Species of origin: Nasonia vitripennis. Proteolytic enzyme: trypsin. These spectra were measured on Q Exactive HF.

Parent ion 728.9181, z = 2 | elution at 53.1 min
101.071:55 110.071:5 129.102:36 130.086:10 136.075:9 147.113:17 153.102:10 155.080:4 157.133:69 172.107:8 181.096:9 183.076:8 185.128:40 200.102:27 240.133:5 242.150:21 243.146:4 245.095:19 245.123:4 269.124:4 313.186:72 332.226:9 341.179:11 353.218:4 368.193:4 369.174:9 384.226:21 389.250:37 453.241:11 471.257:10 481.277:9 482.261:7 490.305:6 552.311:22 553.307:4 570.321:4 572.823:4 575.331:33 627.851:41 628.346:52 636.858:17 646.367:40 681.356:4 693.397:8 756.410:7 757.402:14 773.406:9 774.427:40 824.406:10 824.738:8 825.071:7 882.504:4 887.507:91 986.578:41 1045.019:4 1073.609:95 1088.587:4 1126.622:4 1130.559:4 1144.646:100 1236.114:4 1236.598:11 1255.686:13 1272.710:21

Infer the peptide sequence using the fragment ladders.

Precursor: m/z 728.9181; charge: 2+; neutral mass: 1455.822 Da.

The y ions, taken from the C-terminus, build up from water plus a proton (19.018):
y1 147.113: +128.095 = K
y3 332.226: +185.113 = a gap that may be G + K (this step gives no order)
y4 389.250: +57.024 = G
y5 575.331: +186.081 = W
y6 646.367: +71.036 = A
y7 774.427: +128.060 = Q
y8 887.507: +113.080 = L/I
y9 986.578: +99.071 = V
y10 1073.609: +87.031 = S
y11 1144.646: +71.037 = A
y12 1272.710: +128.064 = Q
MH+ minus the last y ion: 184.12 = a gap that may be A + L/I (this step gives no order)

Start at 1.007 (a proton) and follow the b series from the N-terminus:
b2 185.128: +184.121 = a gap that may be A + L/I (this step gives no order)
b3 313.186: +128.058 = Q
b4 384.226: +71.040 = A
b5 471.257: +87.031 = S
b6 570.321: +99.064 = V
b ion 882.504: +312.183 = maybe R + R

Result: (184.121 Da)QASVLQAWG(185.113 Da)K, incomplete where a mass is shown. L = Leu or Ile.

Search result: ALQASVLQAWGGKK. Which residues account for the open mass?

AL accounts for the 184.121 gap (calc. 184.121).
GK accounts for the 185.113 gap (calc. 185.116).
Total: 1455.820 Da calculated, 1455.822 Da from the precursor.

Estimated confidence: 0.99
Fragment assignments:
- Q immonium, 101.071
- y_1-H2O, 129.102
- y_1-NH3, 130.086
- y_1, 147.113
- a_2, 157.133
- int. QA-CO, 172.107
- b_2, 185.128
- int. QA, 200.102
- int. LQ, 242.150
- int. GGK, 243.146
- b_3, 313.186
- y_3, 332.226
- b_4, 384.226
- y_4, 389.250
- b_5-H2O, 453.241
- b_5, 471.257
- b_6-H2O, 552.311
- b_6, 570.321
- y_11^2, 572.823
- y_5, 575.331
- y_12-H2O^2, 627.851
- y_12-NH3^2, 628.346
- y_12^2, 636.858
- y_6, 646.367
- y_13^2, 693.397
- y_7-NH3, 757.402
- y_7, 774.427
- b_9, 882.504
- y_8, 887.507
- y_9, 986.578
- y_10, 1073.609
- y_11-H2O, 1126.622
- y_11, 1144.646
- y_12-NH3, 1255.686
- y_12, 1272.710